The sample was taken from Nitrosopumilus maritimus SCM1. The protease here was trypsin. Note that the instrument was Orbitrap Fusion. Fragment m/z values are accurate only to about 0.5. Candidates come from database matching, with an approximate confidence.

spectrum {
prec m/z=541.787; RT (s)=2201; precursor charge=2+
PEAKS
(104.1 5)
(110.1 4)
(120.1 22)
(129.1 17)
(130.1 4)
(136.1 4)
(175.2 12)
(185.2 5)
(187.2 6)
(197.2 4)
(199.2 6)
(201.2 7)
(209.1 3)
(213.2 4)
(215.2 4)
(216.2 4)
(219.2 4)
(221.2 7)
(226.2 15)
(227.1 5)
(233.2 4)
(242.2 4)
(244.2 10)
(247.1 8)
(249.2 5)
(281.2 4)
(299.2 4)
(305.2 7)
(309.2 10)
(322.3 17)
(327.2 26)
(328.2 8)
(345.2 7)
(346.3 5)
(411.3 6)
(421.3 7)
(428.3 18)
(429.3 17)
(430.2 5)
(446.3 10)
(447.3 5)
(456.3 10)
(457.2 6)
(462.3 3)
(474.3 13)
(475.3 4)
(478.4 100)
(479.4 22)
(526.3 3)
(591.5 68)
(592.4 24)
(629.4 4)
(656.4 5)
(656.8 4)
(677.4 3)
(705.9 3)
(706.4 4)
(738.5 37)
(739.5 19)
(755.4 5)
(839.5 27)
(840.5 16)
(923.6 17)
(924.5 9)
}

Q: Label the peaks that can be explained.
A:
y1	175.2
y2	322.3
y3	421.3
y4	478.4
y5	591.5
y6	738.5
y7	839.5
b2	244.2
b3	345.2
y2-NH3	305.2
b2-H2O	226.2
b3-H2O	327.2
b4-H2O	474.3
F immonium	120.1
y4 iso1	479.4
y5 iso1	592.4
y6 iso1	739.5
y7 iso1	840.5

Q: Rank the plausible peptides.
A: ENTFLGVFR
Confidence: 0.99